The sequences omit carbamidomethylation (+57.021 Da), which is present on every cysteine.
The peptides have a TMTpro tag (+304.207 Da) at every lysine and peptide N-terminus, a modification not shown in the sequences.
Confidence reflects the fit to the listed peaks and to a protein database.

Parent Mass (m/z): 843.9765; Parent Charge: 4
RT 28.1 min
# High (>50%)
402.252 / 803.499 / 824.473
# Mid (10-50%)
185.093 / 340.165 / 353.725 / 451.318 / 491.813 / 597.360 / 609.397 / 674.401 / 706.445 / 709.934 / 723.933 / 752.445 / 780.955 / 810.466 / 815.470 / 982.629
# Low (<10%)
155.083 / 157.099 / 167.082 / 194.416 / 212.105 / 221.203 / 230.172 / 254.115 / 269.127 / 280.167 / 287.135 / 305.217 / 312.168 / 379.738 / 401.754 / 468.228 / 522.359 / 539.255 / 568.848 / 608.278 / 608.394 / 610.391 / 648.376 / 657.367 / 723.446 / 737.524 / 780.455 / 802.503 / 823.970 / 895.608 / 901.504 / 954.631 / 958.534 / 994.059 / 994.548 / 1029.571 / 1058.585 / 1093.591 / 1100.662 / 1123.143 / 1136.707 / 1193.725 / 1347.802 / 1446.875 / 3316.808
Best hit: KTGSPGGPGVGGSPGGGAAGASPSLPPSAK 0.99
Chemical formula: C128[13C]21H245N35[15N]6O46 | Theoretical neutral mass: 3371.8619 Da | Precursor error: +4.4 ppm | Source protein: Cytoplasmic dynein 1 light intermediate chain 1 (Dync1li1, Q8R1Q8) | Taxon: Mus musculus | Precursor neutral mass: 3371.877 Da | Residues the ladder does not order: T2-S4, P5-G6, P8-G9, P14-G15, G20-A21, P23-L25
Annotated peaks: y(5) (803.499); b(13) 2+ (824.473); y(5) 2+ (402.252); b(10) 2+ (723.933); y(4) (706.445); b(9) 2+ (674.401); b(13)-H2O 2+ (815.470); y(3) (609.397); b(7) 2+ (597.360); y(4) 2+ (353.725); b(4) (982.629); b(12) 2+ (780.955); y(1) (451.318); internal SP (185.093); internal PGGGA (340.165); b(11) 2+ (752.445); b(4) 2+ (491.813); internal GGPG (269.127); y(2) (522.359); y(8) (1100.662); b(1) (737.524); internal GV (157.099); internal SP-H2O (167.082); b(7) (1193.725); b(6) 2+ (568.848); b(17) 2+ (958.534); b(18) 2+ (994.059); b(19) 2+ (1029.571); b(10) (1446.875); b(6) (1136.707); intact tag (305.217); internal PGG (212.105); a(4) (954.631); b(15) 2+ (901.504); b(9) (1347.802); b(21) 2+ (1093.591); internal AGAS (287.135); internal PG (155.083)

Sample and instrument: The sample analysed here came from Mus musculus. Sample conditions: material: medial prefrontal cortex. Proteolysis: trypsin. What were the spectra measured on? Orbitrap Fusion Lumos.